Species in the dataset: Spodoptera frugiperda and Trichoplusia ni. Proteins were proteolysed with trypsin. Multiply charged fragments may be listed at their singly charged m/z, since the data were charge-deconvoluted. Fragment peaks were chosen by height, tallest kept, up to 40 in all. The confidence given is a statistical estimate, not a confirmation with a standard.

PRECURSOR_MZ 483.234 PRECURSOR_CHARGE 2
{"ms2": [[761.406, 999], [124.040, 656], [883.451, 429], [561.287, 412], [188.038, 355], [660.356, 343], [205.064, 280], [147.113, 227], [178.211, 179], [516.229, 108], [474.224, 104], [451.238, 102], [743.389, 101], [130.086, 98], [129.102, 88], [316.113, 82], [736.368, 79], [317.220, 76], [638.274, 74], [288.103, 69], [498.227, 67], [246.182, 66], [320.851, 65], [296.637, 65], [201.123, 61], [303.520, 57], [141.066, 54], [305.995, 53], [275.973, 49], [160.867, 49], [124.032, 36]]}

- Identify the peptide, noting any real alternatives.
  GM(ox)TVDEAVK
Match confidence: high

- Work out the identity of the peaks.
  147.113 y1+; 246.182 y2+; 317.220 y3+; 561.287 y5+; 660.356 y6+; 761.406 y7+; 205.064 b2+; 129.102 y1-H2O+; 130.086 y1-NH3+; 743.389 y7-H2O+; 141.066 b2-CH4SO+; 288.103 b3-H2O+; 451.238 parent-CH4SO++; 474.224 parent-H2O++; 201.123 internal TV; 316.113 internal DEA

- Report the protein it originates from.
  Large ribosomal subunit protein uL22m (LOC113508317, A0A7E5X3W3, Trichoplusia ni), residues 86 to 94.

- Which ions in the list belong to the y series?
  y1, y2, y3, y5, y6 and y7.

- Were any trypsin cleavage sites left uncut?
  No missed sites.

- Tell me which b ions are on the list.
  b2.